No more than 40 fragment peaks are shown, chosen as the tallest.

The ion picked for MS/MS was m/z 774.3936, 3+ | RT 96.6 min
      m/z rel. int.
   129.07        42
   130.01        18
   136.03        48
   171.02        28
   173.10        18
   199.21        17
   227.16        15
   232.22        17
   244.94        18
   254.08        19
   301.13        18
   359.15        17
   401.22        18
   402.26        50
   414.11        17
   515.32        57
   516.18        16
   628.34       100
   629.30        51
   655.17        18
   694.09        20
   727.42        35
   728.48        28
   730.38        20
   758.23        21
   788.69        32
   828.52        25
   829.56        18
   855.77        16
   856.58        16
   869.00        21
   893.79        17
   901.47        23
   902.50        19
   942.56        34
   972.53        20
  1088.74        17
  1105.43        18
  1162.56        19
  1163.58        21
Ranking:
#1 STQGDQIIEDEYNTVLIAVGR	high, 99%
Mods: none
Formula: C99H161N27O37
Monoisotopic mass: 2320.1547 Da
Explained intensity: 51%
Bond coverage: 9 of 20
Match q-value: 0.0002
Ion assignments:
y2+ 232.22
y4+ 402.26
y5+ 515.32
y6+ 628.34
y7+ 727.42
y8+ 828.52
y9+ 942.56
b7+ 730.38
b9+ 972.53
b2-H2O+ 171.02
b14-H2O++ 788.69
immonium Y 136.03
y5+ iso1 516.18
y6+ iso1 629.30

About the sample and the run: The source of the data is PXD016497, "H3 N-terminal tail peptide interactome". Biological source: Xenopus laevis. Recorded for this sample: material: egg extract; extract: biotinylated H3.3 N-terminal tail peptide pull-down, streptavidin beads. Cleaved with trypsin. Instrument used: Orbitrap Fusion. Fragmentation used: HCD. Low-resolution MS/MS; allow 0.5 m/z on fragment masses.